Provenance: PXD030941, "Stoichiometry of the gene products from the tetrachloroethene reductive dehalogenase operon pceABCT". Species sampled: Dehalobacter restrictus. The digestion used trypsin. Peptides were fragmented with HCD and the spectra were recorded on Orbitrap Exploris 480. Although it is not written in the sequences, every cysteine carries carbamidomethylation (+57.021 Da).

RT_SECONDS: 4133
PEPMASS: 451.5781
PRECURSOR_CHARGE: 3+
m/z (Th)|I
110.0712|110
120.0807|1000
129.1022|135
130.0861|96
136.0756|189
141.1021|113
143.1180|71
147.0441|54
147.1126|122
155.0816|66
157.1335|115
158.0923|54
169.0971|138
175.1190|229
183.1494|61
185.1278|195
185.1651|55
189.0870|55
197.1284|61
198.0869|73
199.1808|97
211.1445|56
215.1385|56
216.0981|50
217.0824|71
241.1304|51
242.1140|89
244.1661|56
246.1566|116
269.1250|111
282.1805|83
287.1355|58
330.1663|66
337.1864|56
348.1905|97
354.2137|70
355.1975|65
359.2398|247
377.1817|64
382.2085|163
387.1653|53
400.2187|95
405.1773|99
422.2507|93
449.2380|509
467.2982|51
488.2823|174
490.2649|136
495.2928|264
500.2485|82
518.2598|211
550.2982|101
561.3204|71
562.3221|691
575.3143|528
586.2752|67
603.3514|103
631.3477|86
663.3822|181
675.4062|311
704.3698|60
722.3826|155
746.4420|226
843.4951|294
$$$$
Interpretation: LPGSYLFSEIAR
Confidence: 0.99
PTMs: none | Monoisotopic mass: 1351.7136 Da | Precursor error: -0.8 ppm | Backbone bonds with an ion: 9 of 11 | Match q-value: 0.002 | Source protein: LL-diaminopimelate aminotransferase (dapL, A0A857DJM9) | Taxon: Dehalobacter restrictus | Order not fixed by the main ion series: L1-P2, G3-S4
Annotation: 175.12 -> y1 +R | 246.16 -> y2 +A | 359.24 -> y3 +I | 488.28 -> y4 +E | 575.31 -> y5 +S | 722.38 -> y6 +F | 211.14 -> b2 +LP | 355.20 -> b4 +GS | 518.26 -> b5 +Y | 631.35 -> b6 +L | 158.09 -> y1-NH3 | 704.37 -> y6-H2O | 337.19 -> b4-H2O | 500.25 -> b5-H2O | 183.15 -> a2 | 490.26 -> a5 | 603.35 -> a6 | 242.11 -> internal-PGS | 330.17 -> internal-SEI | 348.19 -> internal-LFS | 405.18 -> internal-PGSY | 120.08 -> imm F | 136.08 -> imm Y